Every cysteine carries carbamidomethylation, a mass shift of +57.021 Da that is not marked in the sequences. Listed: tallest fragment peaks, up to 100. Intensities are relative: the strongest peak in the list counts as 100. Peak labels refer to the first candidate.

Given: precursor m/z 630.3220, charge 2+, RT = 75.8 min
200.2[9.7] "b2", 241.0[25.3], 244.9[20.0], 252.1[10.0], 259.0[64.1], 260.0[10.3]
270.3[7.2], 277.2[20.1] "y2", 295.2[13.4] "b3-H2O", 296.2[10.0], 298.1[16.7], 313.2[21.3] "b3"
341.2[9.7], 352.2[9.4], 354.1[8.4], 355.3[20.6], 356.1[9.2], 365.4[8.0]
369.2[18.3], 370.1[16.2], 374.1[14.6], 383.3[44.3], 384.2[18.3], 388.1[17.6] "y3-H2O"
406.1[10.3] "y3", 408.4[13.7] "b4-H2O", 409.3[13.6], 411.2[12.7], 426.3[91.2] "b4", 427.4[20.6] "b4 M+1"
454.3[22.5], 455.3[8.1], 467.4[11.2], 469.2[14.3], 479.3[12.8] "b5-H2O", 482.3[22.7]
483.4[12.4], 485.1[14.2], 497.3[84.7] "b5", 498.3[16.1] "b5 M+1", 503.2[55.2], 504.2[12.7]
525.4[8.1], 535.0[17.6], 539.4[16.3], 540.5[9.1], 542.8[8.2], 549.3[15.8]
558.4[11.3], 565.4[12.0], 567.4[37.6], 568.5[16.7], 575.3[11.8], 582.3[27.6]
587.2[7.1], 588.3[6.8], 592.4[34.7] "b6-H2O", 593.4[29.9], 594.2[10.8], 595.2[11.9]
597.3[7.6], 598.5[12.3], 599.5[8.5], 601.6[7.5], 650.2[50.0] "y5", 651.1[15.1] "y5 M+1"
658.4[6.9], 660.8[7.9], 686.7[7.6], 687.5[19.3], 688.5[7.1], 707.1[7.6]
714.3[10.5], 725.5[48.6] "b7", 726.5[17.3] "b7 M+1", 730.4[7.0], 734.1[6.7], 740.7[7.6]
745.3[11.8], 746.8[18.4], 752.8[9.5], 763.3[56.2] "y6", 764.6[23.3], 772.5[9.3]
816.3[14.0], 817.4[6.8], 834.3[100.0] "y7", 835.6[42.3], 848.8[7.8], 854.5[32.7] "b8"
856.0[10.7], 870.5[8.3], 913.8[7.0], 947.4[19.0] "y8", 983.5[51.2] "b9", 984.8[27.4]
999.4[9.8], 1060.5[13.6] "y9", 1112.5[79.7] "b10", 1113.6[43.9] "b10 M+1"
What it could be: {"AKLLALDEEEE": 0.99}
Mods: none
Formula: C54H90N12O22
Theoretical neutral mass: 1258.6293 Da
Intensity explained: 44%
Bond coverage: 9 of 10
Source protein: Probable nucleolar GTP-binding protein 1 (nog1, O94659)
Residues: 451-461
Organism: Schizosaccharomyces pombe
Observed mass: 1258.629 Da

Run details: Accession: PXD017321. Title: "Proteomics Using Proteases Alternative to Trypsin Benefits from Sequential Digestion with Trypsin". organism=Schizosaccharomyces pombe OY26. Acquisition: CID on LTQ Orbitrap Elite. Fragments were measured at unit resolution, so match them within 0.5 m/z.